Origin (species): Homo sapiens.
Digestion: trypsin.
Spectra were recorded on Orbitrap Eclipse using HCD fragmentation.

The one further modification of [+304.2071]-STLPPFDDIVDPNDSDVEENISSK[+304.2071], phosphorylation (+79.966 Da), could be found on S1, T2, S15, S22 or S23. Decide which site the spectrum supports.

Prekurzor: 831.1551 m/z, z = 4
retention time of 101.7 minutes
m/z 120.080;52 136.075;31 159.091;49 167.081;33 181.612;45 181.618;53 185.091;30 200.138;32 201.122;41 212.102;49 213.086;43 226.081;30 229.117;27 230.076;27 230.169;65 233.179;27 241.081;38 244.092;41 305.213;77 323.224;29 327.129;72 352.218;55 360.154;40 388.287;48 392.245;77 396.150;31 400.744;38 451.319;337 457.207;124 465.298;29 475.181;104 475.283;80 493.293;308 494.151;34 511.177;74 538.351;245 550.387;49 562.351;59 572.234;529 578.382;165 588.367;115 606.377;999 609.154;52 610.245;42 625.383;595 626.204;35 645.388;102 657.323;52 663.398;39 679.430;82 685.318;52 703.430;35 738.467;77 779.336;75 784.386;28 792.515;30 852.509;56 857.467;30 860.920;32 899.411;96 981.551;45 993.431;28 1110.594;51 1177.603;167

With the modification at S15, the peptide reads [+304.2071]-STLPPFDDIVDPNDS[+79.9663]DVEENISSK[+304.2071]. Checked against y3+ at 625.383, y4+ at 738.467 and y5+ at 852.509: S15 fits, no fit for S22. The site that agrees with y2+ at 538.351, y3+ at 625.383 and y4+ at 738.467 is S15 and not S23. The ions b2+ at 493.293, b3+ at 606.377 and b8+ at 1177.603 fit S15 and not T2.

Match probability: 99%
Matched peaks: 120.080 = immonium F; 185.091 = int DP-CO; 201.122 = int IS; 212.102 = int PN; 213.086 = int DP; 226.081 = int EN-H2O; 229.117 = int DI; 230.076 = int ND; 244.092 = int EN; 305.213 = whole tag; 327.129 = int DPN; 360.154 = int PFD; 392.245 = b1+; 451.319 = y1+; 457.207 = int PPFD; 465.298 = a2+; 475.181 = int PFDD; 475.283 = b2-H2O+; 493.293 = b2+; 538.351 = y2+; 572.234 = int PPFDD; 578.382 = a3+; 588.367 = b3-H2O+; 606.377 = b3+; 609.154 = int PNDS[+79.9663]D; 625.383 = y3+; 685.318 = int PPFDDI; 703.430 = b4+; 738.467 = y4+; 852.509 = y5+; 981.551 = y6+; 1110.594 = y7+; 1177.603 = b8+